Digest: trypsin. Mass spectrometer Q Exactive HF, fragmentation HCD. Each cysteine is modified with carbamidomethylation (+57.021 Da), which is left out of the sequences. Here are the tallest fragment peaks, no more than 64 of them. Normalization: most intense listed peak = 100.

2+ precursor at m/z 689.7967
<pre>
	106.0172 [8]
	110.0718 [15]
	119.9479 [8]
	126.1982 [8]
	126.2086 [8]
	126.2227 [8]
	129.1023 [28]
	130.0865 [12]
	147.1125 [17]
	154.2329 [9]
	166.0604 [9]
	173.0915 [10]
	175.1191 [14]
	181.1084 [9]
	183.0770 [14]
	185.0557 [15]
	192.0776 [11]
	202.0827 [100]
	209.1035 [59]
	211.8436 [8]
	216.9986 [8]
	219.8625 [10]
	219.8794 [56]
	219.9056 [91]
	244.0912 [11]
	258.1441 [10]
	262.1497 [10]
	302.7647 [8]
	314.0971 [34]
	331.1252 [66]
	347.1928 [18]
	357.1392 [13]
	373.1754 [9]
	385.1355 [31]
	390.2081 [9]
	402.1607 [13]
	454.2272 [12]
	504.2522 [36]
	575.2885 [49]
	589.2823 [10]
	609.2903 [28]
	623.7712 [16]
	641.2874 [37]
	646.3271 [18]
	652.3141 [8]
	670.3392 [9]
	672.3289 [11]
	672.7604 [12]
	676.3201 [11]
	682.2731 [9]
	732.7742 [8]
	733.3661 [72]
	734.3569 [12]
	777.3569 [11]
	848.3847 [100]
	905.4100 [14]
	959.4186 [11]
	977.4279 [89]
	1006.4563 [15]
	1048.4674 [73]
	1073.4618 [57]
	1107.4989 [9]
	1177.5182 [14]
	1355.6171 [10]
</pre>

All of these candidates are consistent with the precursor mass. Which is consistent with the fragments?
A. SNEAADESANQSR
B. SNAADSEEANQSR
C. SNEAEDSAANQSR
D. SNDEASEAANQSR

C fits best.

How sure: very high
Annotation: 202.0827 -> b2+; 848.3847 -> y8+; 977.4279 -> y9+; 1048.4674 -> y10+; 733.3661 -> y7+; 331.1252 -> b3+; 575.2885 -> y5+; 504.2522 -> y4+; 314.0971 -> b3-NH3+; 385.1355 -> b4-NH3+; 646.3271 -> y6+; 185.0557 -> b2-NH3+; 175.1191 -> y1+; 1177.5182 -> y11+; 402.1607 -> b4+; 244.0912 -> int NE; 959.4186 -> y9-H2O+; 262.1497 -> y2+; 390.2081 -> y3+